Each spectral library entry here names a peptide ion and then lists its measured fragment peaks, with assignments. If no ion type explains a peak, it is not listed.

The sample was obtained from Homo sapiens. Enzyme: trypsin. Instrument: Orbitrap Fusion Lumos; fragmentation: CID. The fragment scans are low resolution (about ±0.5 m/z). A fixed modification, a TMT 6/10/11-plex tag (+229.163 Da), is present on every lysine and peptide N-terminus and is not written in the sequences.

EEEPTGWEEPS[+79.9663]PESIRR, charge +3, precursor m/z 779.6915
379.1 ... 4.2 [y6 2+],
462.3 ... 8.7 [y8-H3PO4 2+],
511.2 ... 2.8 [y8 2+],
617.1 ... 1.9 [b3],
747.1 ... 100.0 [precursor-H3PO4 3+],
1316.3 ... 4.5 [b9],
1317.4 ... 2.4 [b9 iso1],
1482.5 ... 1.6 [b11-H3PO4]
Conf.: 0.90